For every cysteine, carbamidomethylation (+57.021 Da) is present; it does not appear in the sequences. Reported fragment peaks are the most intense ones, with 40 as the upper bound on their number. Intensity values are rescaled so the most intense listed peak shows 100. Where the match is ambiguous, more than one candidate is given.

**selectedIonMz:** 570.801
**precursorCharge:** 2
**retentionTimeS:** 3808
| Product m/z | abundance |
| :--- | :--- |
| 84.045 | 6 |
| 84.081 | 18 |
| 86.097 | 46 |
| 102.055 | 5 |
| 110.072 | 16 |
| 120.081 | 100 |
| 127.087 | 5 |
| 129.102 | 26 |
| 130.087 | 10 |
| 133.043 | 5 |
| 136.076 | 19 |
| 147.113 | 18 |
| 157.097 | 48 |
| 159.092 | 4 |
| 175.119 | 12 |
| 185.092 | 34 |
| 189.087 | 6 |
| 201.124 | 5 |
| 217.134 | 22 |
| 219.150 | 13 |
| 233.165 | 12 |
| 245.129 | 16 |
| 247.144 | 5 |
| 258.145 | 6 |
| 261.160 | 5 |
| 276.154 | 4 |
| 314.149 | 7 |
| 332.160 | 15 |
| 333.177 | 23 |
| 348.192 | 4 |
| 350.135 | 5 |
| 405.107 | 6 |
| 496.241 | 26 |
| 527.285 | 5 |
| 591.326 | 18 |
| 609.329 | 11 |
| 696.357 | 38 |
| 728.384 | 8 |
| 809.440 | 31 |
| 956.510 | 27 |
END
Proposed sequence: SPFLSLYGEK, 0.99
Molecular formula: C54H81N11O16 | Calculated monoisotopic mass: 1139.5863 Da | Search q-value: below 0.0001 | From protein: AB hydrolase-1 domain-containing protein (DPMN_170270, A0A9D4IEF1) | Residues: 206-215 | Protein's organism: Dreissena polymorpha | Measured neutral mass: 1139.587 Da | Stretches of unproven order: none
Matched peaks: 120.081 -> imm(F); 157.097 -> a2; 86.097 -> imm(L/I); 696.357 -> y6; 185.092 -> b2; 809.440 -> y7; 956.510 -> y8; 496.241 -> y4; 129.102 -> y1-H2O; 333.177 -> y3; 217.134 -> internal-PF-CO; 136.076 -> imm(Y); 84.081 -> imm(K-NH3); 147.113 -> y1; 245.129 -> internal-PF; 332.160 -> b3; 233.165 -> internal-FL-CO; 609.329 -> y5; 130.087 -> y1-NH3; 314.149 -> b3-H2O; 258.145 -> y2-H2O; 84.045 -> imm(E-H2O); 527.285 -> y9++; 350.135 -> internal-YGE; 201.124 -> internal-LS; 261.160 -> internal-FL; 102.055 -> imm(E); 348.192 -> internal-FLS; 276.154 -> y2

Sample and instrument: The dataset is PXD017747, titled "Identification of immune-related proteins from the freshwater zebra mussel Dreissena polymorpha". Species of origin: Dreissena polymorpha. Proteins were digested with trypsin. Instrument: Q Exactive HF.